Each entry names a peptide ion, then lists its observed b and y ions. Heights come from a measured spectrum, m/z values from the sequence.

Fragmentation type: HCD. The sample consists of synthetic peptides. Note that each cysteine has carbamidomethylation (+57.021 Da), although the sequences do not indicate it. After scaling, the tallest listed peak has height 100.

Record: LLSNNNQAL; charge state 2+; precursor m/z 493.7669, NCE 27
132.102 [100] = y1
203.139 [67] = y2
227.175 [47] = b2
314.207 [5] = b3
428.250 [16] = b4
542.293 [17] = b5
656.336 [21] = b6
784.395 [40] = b7
855.432 [16] = b8

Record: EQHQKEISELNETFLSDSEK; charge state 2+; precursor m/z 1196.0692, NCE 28
363.187 [50] = y3
395.167 [50] = b3
523.226 [50] = b4
565.246 [75] = y5
651.321 [25] = b5
678.330 [25] = y6
825.399 [50] = y7
893.448 [50] = b7
926.447 [50] = y8
1067.519 [100] = y18^2+
1123.016 [75] = b19^2+
1131.548 [75] = y19^2+
1169.532 [50] = y10
1498.691 [50] = y13

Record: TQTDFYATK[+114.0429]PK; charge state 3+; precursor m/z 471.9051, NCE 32
147.113 [12] = y1
230.114 [50] = b2
243.655 [1] = y3^2+
244.166 [100] = y2
294.179 [3] = y4^2+
329.698 [2] = y5^2+
331.161 [7] = b3
446.188 [31] = b4
486.303 [39] = y3
587.351 [74] = y4
593.257 [31] = b5
658.388 [86] = y5
756.320 [7] = b6
821.452 [11] = y6
827.357 [1] = b7
968.520 [2] = y7

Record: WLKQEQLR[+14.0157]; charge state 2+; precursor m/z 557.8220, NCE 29
189.135 [16] = y1
300.171 [23] = b2
302.219 [2] = y2
344.193 [5] = y5^2+
408.240 [96] = y6^2+
428.266 [2] = b3
430.277 [9] = y3
464.782 [37] = y7^2+
556.324 [5] = b4
559.320 [33] = y4
685.367 [1] = b5
687.378 [89] = y5
815.473 [100] = y6
928.557 [19] = y7

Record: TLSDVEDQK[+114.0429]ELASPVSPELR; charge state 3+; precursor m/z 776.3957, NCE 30
175.119 [6] = y1
215.139 [32] = b2
257.653 [1] = y4^2+
288.203 [9] = y2
302.171 [5] = b3
399.229 [21] = y7^2+
417.198 [9] = b4
442.745 [7] = y8^2+
514.298 [21] = y4
516.266 [4] = b5
565.770 [1] = b9^2+
601.330 [36] = y5
630.291 [3] = b10^2+
645.309 [4] = b6
686.833 [1] = b11^2+
700.399 [15] = y6
720.396 [2] = y12^2+
760.336 [1] = b7
765.868 [1] = b13^2+
797.452 [100] = y7
841.939 [2] = y14^2+
884.484 [64] = y8
888.395 [3] = b8
906.460 [3] = y15^2+
955.521 [45] = y9
1057.024 [9] = y18^2+
1068.605 [16] = y10
1130.532 [3] = b9
1197.647 [10] = y11
1259.575 [3] = b10
1439.785 [2] = y12

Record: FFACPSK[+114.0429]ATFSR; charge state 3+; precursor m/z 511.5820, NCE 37
175.119 [35] = y1
262.151 [11] = y2
295.144 [34] = b2
366.181 [10] = b3
409.219 [28] = y3
412.225 [3] = y6^2+
504.267 [51] = y8^2+
510.267 [56] = y4
581.304 [80] = y5
584.282 [9] = y9^2+
823.442 [22] = y6
910.474 [32] = y7
1007.527 [100] = y8
1167.557 [4] = y9